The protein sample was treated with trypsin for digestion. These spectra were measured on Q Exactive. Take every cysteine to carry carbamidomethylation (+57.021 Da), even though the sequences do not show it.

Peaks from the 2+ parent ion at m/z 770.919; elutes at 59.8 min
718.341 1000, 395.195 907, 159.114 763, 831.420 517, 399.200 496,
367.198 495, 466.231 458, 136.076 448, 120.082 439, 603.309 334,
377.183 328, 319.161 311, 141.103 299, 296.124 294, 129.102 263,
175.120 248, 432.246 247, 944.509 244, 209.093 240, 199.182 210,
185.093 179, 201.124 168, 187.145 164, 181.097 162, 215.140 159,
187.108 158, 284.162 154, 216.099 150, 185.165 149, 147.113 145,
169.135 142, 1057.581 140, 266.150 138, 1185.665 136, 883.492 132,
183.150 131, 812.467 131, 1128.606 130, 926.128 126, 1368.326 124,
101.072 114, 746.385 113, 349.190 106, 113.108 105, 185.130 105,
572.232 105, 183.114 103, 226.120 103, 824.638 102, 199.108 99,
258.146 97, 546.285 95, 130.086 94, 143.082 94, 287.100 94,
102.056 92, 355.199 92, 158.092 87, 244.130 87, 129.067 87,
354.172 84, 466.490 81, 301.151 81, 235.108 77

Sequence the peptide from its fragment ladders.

The precursor at m/z 770.919 with charge 2+ has a neutral mass of 1539.823 Da.

Reading the y ions from the C-terminus, with water plus a proton (19.018) as the start:
y1 147.113: +128.095 = K
y3 319.161: +172.048 = perhaps D + G (order unknown)
y4 432.246: +113.085 = L/I
y5 546.285: +114.039 = N
y6 603.309: +57.024 = G
y7 718.341: +115.032 = maybe D
y8 831.420: +113.079 = L/I
y9 944.509: +113.089 = L/I
y10 1057.581: +113.072 = L/I
y11 1128.606: +71.025 = A
What is left from the last y ion to MH+: 412.22 = unidentified residues

That gives [gap 412.22]ALLL[gap 115.032]GNL[gap 172.048]K; these steps do not settle the rest. L = Leu or Ile.

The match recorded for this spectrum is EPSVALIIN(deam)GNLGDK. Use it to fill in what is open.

Gap 412.22 -> EPSV (412.196)
Gap 115.032 -> N(deam) (115.027)
Gap 172.048 -> GD (172.048)
Peptide mass: 1539.814 Da (calculated).

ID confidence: 99%
Assigned peaks: {"102.056": "a1", "129.102": "y1-H2O", "130.086": "y1-NH3", "147.113": "y1", "159.114": "SV-CO internal", "185.093": "PS internal", "185.130": "AL internal", "187.108": "SV internal", "199.108": "a2", "209.093": "b2-H2O", "244.130": "y2-H2O", "258.146": "SVA internal", "266.150": "PSV-H2O internal", "284.162": "PSV internal", "287.100": "N(deam)GN internal", "296.124": "b3-H2O", "301.151": "y3-H2O", "319.161": "y3", "355.199": "PSVA internal", "395.195": "b4-H2O", "432.246": "y4", "466.231": "b5-H2O", "546.285": "y5", "603.309": "y6", "718.341": "y7", "831.420": "y8", "944.509": "y9", "1057.581": "y10", "1128.606": "y11"}